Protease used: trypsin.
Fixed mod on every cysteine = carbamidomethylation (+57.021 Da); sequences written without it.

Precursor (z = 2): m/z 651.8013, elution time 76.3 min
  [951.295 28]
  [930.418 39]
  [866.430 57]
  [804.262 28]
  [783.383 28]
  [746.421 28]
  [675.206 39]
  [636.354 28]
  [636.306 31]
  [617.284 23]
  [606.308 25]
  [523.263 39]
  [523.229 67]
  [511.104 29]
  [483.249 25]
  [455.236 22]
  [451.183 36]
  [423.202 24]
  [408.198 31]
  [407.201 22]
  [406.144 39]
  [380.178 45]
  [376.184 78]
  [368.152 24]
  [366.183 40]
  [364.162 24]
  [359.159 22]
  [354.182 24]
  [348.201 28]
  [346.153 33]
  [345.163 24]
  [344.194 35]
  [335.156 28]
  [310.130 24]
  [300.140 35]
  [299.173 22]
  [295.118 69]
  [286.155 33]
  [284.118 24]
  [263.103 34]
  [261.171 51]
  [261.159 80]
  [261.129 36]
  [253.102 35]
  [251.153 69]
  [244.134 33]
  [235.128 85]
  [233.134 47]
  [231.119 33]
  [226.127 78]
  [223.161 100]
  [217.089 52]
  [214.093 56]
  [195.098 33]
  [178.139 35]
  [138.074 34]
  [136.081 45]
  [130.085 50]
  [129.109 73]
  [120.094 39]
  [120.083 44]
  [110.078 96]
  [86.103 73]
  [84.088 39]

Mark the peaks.
261.16: y2 +NK
376.18: y3 +D
523.26: y4 +F
636.35: y5 +L
783.38: y6 +M[Oxidation]
930.42: y7 +F
244.13: b3 +VGS
130.09: y1-NH3
359.16: y3-NH3
226.13: b3-H2O
129.11: a2
120.08: immonium F

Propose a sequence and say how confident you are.
VGSEFM[Oxidation]LFDNK
Match probability: 0.99
Competing matches: none close

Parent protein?
dCTP deaminase (dcd, O25136, Helicobacter pylori), residues 45 to 55.

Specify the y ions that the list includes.
y2, y3, y4, y5, y6 and y7.